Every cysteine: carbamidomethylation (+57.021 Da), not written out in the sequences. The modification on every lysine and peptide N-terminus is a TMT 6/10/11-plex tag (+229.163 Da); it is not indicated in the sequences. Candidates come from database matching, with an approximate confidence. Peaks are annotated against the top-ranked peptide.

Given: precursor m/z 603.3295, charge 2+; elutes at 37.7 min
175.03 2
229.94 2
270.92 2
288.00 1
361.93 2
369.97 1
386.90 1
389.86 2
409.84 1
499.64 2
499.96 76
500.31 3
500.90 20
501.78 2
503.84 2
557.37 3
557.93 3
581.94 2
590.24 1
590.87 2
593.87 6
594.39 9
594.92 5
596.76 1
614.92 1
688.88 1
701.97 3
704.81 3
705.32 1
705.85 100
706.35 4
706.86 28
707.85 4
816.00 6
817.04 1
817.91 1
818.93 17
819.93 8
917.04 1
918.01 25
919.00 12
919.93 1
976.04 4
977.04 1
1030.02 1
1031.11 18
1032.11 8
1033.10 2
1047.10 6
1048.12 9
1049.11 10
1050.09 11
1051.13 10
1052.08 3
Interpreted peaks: 499.96: y4; 701.97: y6; 816.00: y7; 389.86: b1; 503.84: b2; 705.85: b4; 818.93: b5; 918.01: b6; 1031.11: b7; 270.92: y2-NH3; 593.87: precursor-H2O^2; 817.04: y7+i; 819.93: b5+i; 919.00: b6+i; 1032.11: b7+i
Best hit: CNSDIVIR
Match probability: 0.98
Next best: -
PTMs: only the fixed ones | Elemental formula: C47[13C]4H89N14[15N]O16S | Calculated monoisotopic mass: 1204.6437 Da | Intensity explained: 63% | Backbone bonds with an ion: 6 of 7 | Observed mass: 1204.644 Da | Order not fixed by the main ion series: S3-D4

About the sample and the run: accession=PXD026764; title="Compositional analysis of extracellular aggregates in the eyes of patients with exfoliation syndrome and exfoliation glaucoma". Organism(s): Homo sapiens. Experimental condition: material: lens capsule; fraction: 17% acetonitrile elution step. Digested with trypsin. Note that the data were acquired on Orbitrap Fusion with CID fragmentation. Fragment masses are of low resolution, good to about 0.5 m/z.